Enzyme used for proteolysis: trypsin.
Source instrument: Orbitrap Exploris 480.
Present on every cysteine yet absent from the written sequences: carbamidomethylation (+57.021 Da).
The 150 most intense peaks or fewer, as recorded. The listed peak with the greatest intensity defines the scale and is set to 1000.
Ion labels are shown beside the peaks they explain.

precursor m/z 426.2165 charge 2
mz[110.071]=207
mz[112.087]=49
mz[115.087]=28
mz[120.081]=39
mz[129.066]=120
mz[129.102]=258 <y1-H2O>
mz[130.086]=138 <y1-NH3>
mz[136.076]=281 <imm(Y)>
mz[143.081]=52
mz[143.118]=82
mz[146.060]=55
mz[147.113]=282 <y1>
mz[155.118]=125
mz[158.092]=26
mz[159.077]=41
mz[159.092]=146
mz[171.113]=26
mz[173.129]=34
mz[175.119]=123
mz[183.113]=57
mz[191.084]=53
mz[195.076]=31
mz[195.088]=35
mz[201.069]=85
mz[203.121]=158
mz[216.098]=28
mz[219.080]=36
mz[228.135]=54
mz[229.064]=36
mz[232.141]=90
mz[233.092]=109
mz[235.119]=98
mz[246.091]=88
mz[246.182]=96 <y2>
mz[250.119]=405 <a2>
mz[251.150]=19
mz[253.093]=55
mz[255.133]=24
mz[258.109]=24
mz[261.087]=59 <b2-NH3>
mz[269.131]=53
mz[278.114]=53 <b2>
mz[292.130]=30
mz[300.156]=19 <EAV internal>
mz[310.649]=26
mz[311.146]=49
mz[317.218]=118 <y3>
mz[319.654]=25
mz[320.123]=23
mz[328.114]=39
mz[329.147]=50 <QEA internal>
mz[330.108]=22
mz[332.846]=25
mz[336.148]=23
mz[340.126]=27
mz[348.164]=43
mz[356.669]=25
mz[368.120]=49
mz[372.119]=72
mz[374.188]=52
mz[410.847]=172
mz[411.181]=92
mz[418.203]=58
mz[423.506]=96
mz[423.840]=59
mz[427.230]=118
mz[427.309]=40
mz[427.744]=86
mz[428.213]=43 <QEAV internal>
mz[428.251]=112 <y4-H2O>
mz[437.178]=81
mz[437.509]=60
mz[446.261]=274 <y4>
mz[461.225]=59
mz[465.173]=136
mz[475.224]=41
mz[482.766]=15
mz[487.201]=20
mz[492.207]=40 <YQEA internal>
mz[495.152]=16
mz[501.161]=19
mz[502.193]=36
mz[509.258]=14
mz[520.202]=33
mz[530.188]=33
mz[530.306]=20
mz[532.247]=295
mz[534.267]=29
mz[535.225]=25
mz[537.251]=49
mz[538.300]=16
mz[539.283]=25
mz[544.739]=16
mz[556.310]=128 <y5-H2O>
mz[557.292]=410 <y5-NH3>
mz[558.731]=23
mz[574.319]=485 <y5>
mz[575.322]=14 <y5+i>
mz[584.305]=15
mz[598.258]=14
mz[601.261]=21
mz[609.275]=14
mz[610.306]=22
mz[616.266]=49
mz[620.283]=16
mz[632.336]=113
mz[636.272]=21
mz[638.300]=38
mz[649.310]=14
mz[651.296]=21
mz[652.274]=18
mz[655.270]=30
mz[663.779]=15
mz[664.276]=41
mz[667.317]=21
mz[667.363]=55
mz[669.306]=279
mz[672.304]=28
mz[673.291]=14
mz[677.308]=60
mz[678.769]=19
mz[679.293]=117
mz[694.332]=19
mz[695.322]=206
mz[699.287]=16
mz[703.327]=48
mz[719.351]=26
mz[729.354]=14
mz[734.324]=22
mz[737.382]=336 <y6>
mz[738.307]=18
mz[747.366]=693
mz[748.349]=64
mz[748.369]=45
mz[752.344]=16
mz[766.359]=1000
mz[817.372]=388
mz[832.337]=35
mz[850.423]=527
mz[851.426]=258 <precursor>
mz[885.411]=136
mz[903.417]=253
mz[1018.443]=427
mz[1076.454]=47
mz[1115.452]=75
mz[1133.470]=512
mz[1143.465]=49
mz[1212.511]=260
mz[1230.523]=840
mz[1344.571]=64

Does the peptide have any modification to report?
No, none.

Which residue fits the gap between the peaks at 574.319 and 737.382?
For a gap of 163.063, the match is tyrosine (Y), with residue mass 163.063.

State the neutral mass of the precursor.
850.418 Da [(m/z − 1.00728) × 2].

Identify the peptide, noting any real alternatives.
NYQEAVK - near certain

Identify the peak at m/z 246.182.
It is y2 at m/z 246.182: the last 2 residues (VK), charge 1+.

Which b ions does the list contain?
b2.

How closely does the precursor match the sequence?
The mass error is 0.0 ppm, as the calculated m/z is 426.2165.

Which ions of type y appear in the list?
y1, y2, y3, y4, y5 and y6.